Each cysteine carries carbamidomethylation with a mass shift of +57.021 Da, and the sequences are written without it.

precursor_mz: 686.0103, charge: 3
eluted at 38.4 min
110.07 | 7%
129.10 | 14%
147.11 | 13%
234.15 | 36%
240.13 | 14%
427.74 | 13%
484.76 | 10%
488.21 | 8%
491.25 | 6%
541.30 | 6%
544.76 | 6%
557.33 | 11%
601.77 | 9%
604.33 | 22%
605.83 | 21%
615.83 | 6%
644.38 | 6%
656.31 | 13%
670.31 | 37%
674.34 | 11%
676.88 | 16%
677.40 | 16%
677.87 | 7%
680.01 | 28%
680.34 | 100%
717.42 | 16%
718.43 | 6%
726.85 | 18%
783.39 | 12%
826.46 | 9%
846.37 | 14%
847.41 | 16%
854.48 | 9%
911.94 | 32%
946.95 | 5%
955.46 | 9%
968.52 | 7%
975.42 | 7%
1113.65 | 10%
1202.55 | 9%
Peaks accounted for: y1 +K 147.11, y2 +S 234.15, y4 +QE 491.25, y5 +L 604.33, y6 +I 717.42, y7 +H 854.48, y7^2+ 427.74, y8 +N 968.52, y8^2+ 484.76, y9^2+ +L 541.30, y10^2+ +E 605.83, b7 846.37, b8 +E 975.42, b8^2+ 488.21, b9^2+ +L 544.76, b10 +N 1202.55, b10^2+ 601.77, b11^2+ +H 670.31, b12^2+ +I 726.85, b13^2+ +L 783.39, b15^2+ +QE 911.94, b16^2+ +S 955.46, y1-18 129.10, b16-17^2+ 946.95, parent-18^3+ 680.01, parent-17^3+ 680.34, immonium H 110.07
Best candidate: PQSRDFDELNHILQESK (very high)
Formula: C88H138N26O31
Precursor error: +3.4 ppm
Backbone bonds with an ion: 9 of 16
Precursor neutral mass: 2055.009 Da
Order not shown by the fragments: P1-D7, Q14-E15

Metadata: Experimental condition: run type: standard. MS2 fragmentation method: HCD. Material: synthetic peptides.